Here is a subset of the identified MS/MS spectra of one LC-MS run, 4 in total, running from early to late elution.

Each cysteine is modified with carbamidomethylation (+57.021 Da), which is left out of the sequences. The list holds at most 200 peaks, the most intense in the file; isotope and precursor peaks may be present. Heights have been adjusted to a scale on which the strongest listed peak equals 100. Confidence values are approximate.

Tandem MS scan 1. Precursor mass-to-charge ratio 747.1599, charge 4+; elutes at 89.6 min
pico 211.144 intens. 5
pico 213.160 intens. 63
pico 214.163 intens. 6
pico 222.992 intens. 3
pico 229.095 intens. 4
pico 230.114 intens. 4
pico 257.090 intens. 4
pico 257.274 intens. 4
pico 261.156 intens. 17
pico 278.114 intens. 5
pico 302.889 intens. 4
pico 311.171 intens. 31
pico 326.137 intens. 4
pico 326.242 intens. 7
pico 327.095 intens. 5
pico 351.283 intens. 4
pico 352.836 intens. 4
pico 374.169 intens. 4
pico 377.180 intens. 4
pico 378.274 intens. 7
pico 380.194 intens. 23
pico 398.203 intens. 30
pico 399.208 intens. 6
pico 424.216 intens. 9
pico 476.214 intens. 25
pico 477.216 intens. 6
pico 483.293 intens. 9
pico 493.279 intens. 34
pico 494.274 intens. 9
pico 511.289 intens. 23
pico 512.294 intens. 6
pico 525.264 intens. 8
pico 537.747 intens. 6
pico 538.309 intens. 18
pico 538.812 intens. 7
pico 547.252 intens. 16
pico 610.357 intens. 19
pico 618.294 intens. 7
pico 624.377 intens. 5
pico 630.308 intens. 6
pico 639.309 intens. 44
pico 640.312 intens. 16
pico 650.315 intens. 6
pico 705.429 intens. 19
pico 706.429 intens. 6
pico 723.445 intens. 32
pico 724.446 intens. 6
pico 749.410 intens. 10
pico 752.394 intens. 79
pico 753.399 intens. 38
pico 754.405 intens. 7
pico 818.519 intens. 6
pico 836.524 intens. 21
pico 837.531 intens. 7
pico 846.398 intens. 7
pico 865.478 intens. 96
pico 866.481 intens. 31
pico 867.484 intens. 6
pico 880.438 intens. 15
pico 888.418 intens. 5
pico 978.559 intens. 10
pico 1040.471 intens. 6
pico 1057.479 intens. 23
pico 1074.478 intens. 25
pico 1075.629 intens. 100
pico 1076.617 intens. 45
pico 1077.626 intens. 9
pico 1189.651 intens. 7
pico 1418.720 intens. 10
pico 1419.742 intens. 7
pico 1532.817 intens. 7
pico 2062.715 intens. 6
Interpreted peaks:
m/z 211.14: internal IP
m/z 213.16: b2+
m/z 214.16: b2+ isotope
m/z 229.10: internal NN
m/z 261.16: y2+
m/z 278.11: internal YN
m/z 311.17: internal PVN
m/z 326.24: b3+
m/z 398.20: internal PVNS
m/z 399.21: internal PVNS isotope
m/z 424.22: y3+
m/z 476.21: internal PTYN
m/z 477.22: internal PTYN isotope
m/z 511.29: internal PVNSI
m/z 512.29: internal PVNSI isotope
m/z 525.26: y4+
m/z 538.31: y9++
m/z 538.81: y9++ isotope
m/z 547.25: internal PTYNA
m/z 639.31: y5+
m/z 640.31: y5+ isotope
m/z 705.43: b7-H2O+
m/z 706.43: b7-H2O+ isotope
m/z 723.45: b7+
m/z 724.45: b7+ isotope
m/z 752.39: y6+
m/z 753.40: y6+ isotope
m/z 754.41: y6+ 2nd isotope
m/z 818.52: b8-H2O+
m/z 836.52: b8+
m/z 837.53: b8+ isotope
m/z 865.48: y7+
m/z 866.48: y7+ isotope
m/z 867.48: y7+ 2nd isotope
m/z 978.56: y8+
m/z 1075.63: y9+
m/z 1189.65: y10+
m/z 1418.72: y12+
Top hit: VLIPVNSIPTYNAALDNNPLLLNTYNK selected as M+1 (confidence 90%)

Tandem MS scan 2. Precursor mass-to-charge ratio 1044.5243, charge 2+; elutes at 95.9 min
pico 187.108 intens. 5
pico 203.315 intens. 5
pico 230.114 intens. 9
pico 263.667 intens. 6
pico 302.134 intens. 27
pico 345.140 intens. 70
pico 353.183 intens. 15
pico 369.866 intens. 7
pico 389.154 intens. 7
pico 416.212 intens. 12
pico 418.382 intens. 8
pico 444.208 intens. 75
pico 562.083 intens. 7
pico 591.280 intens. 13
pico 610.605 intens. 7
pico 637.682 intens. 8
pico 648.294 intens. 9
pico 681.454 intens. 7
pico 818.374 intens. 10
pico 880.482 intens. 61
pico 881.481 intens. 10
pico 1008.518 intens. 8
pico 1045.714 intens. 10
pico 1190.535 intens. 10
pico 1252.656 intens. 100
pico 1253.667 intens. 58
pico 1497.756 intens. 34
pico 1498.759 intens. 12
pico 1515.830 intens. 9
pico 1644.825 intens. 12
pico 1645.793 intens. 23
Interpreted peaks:
m/z 230.11: b2+
m/z 345.14: b3+
m/z 416.21: a4+
m/z 444.21: b4+
m/z 591.28: b5+
m/z 648.29: b6+
m/z 818.37: b8-H2O+
m/z 880.48: y8+
m/z 881.48: y8+ isotope
m/z 1008.52: y9+
m/z 1190.54: b11-H2O+
m/z 1252.66: y11+
m/z 1253.67: y11+ isotope
m/z 1497.76: y14+
m/z 1498.76: y14+ isotope
m/z 1644.83: y15+
Top hit: [Carbamyl]-SVDVFGSTPFQPFLTSTSK (confidence 90%)

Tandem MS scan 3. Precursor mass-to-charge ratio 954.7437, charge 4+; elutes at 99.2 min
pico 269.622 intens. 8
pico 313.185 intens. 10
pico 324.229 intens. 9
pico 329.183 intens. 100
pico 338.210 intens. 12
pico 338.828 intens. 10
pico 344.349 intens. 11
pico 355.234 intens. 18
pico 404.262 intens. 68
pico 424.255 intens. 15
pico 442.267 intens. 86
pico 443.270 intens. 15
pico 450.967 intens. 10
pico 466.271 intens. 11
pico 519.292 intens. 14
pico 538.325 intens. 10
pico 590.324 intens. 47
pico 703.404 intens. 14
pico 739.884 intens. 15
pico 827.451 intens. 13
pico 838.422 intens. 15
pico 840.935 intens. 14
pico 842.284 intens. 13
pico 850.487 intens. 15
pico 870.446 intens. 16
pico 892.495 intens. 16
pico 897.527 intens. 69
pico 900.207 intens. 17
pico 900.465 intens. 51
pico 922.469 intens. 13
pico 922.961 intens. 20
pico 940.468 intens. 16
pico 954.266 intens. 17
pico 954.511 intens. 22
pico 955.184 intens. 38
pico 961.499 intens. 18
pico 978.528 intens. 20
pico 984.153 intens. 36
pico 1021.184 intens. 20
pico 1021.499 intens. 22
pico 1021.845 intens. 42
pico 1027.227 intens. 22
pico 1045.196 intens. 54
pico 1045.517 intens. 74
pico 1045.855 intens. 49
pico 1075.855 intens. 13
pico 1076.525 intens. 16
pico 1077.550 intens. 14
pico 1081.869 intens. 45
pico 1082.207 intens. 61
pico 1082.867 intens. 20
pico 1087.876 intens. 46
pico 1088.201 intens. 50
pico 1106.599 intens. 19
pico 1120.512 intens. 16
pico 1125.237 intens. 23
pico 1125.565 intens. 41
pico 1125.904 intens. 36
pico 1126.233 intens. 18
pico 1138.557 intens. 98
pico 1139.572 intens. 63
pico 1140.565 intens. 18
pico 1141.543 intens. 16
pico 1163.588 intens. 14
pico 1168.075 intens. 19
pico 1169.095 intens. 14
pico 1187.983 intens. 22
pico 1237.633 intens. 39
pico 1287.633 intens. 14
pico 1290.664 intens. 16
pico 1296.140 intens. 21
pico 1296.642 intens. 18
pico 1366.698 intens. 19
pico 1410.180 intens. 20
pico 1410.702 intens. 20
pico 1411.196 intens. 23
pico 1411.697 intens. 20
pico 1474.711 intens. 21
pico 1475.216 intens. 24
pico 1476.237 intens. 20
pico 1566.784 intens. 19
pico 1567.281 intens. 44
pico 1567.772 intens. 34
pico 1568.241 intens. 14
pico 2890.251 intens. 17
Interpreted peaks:
m/z 313.19: internal IQA
m/z 329.18: b3+
m/z 355.23: internal QLI
m/z 404.26: y3+
m/z 424.26: b4-H2O+
m/z 442.27: b4+
m/z 443.27: b4+ isotope
m/z 519.29: y4+
m/z 538.33: b5-NH3+
m/z 590.32: y5+
m/z 703.40: y6+
m/z 739.88: y12++
m/z 850.49: y7+
m/z 940.47: y23+++
m/z 961.50: y16++
m/z 978.53: y8+
m/z 1021.18: y25+++
m/z 1125.24: y28+++
m/z 1125.57: y28+++ isotope
m/z 1125.90: y28+++ 2nd isotope
m/z 1126.23: y28+++ 3rd isotope
m/z 1138.56: y9+
m/z 1169.10: b20++
m/z 1237.63: y10+
m/z 1287.63: y21-NH3++
m/z 1296.14: y21++
m/z 1296.64: y21++ isotope
m/z 1410.18: y23++
m/z 1410.70: b24-NH3++
m/z 1411.20: b24-NH3++ isotope
m/z 1411.70: b24-NH3++ 2nd isotope
m/z 1474.71: y24++
m/z 1475.22: y24++ isotope
m/z 1566.78: y26++
m/z 1567.28: y26++ isotope
m/z 1567.77: y26++ 2nd isotope
Top hit: TVQLIQALEEVQEFHQLESNLQVCQFLADTRK selected as M+1 (confidence 90%)

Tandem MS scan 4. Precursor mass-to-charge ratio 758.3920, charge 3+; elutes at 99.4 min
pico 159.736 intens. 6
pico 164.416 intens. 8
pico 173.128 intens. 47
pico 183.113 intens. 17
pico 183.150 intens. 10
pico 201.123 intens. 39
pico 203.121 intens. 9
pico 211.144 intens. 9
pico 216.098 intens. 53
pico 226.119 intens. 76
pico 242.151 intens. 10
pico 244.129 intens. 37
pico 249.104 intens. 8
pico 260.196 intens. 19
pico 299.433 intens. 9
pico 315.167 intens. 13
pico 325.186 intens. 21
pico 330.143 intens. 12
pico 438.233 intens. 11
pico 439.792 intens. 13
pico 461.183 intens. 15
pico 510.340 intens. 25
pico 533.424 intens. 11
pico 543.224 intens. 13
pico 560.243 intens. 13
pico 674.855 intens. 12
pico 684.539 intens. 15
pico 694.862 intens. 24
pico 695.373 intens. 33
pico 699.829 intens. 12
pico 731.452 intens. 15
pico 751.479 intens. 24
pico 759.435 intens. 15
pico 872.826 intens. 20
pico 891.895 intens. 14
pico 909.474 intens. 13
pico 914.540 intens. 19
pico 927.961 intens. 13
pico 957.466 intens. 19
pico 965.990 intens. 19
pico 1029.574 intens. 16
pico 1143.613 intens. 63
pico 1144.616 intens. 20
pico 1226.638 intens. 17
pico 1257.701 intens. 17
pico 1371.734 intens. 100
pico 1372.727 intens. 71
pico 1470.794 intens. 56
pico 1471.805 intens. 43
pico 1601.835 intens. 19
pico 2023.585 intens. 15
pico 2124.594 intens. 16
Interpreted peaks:
m/z 173.13: internal TV-CO
m/z 183.11: internal TV-H2O
m/z 201.12: internal TV
m/z 216.10: internal NT
m/z 226.12: b2-H2O+
m/z 242.15: internal LQ
m/z 244.13: b2+
m/z 260.20: y2+
m/z 315.17: internal TVN
m/z 325.19: b3-H2O+
m/z 330.14: internal NTN
m/z 461.18: internal NTNM
m/z 510.34: y4+
m/z 751.48: y6+
m/z 914.54: y7+
m/z 957.47: y16-NH3++
m/z 965.99: y16++
m/z 1029.57: y8+
m/z 1143.61: y9+
m/z 1144.62: y9+ isotope
m/z 1371.73: y11+
m/z 1372.73: y11+ isotope
m/z 1470.79: y12+
m/z 1471.81: y12+ isotope
m/z 1601.84: y13+
Top hit: [Carbamyl]-VTVNTNMVDLNDYLQHILK (confidence 99%)

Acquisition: The sample was sourced from Homo sapiens. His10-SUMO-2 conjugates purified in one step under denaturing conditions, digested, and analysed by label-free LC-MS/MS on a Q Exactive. Sample conditions: strain: U2OS; treatment: hydroxyurea; time: 2 h; extract: His10-SUMO-2 conjugate purification (denaturing). Digestion was done with trypsin. Peptides were fragmented with HCD.